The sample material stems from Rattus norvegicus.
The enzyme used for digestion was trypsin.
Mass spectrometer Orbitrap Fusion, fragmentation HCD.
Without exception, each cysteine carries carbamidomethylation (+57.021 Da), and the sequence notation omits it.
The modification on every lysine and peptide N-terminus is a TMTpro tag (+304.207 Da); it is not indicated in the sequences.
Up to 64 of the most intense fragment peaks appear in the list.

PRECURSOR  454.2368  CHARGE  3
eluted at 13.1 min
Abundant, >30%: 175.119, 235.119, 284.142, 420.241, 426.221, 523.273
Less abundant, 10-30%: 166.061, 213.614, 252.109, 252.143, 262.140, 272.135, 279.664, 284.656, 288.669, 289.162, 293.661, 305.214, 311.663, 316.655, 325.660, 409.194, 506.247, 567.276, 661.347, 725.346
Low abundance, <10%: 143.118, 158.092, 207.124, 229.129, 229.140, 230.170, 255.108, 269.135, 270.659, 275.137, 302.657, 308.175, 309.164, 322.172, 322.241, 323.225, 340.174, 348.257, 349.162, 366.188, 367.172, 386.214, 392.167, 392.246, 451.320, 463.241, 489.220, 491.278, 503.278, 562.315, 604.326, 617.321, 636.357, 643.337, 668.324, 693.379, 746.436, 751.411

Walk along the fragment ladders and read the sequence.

Taking the precursor at m/z 454.2368 with its charge of 3+, we get a neutral mass of 1359.689 Da.

y ions, from the C-terminus, starting at water plus a proton (19.018):
y1 175.119: +156.101 = R
y2 289.162: +114.043 = N
y3 426.221: +137.059 = H
y4 523.273: +97.052 = P
y5 636.357: +113.084 = L/I
y6 693.379: +57.022 = G
From the last y ion to the whole peptide (MH+): 667.32 = residues not identified by this step

Stepping through the b ions from the N-terminus, beginning from a proton (1.007):
b1 420.241: +419.234 = D with the terminal +304.21
b2 567.276: +147.035 = M(+15.99)
b3 668.324: +101.048 = T
b4 725.346: +57.022 = G

Assigned peptide DM[Oxidation]TGLPHNR, theoretical mass 1359.689 Da. The ladders do not distinguish L from I.

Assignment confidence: confident, 99%
Annotation: 523.273 is y(4) | 420.241 is b(1) | 426.221 is y(3) | 235.119 is internal PH | 175.119 is y(1) | 661.347 is b(4)-CH4SO | 262.140 is y(4)(2+) | 289.162 is y(2) | 213.614 is y(3)(2+) | 506.247 is y(4)-NH3 | 567.276 is b(2) | 409.194 is y(3)-NH3 | 272.135 is y(2)-NH3 | 725.346 is b(4) | 252.109 is internal HN | 305.214 is cleaved tag | 693.379 is y(6) | 503.278 is b(2)-CH4SO | 207.124 is internal PH-CO | 349.162 is internal PHN | 604.326 is b(3)-CH4SO | 158.092 is y(1)-NH3 | 668.324 is b(3) | 636.357 is y(5) | 392.246 is a(1)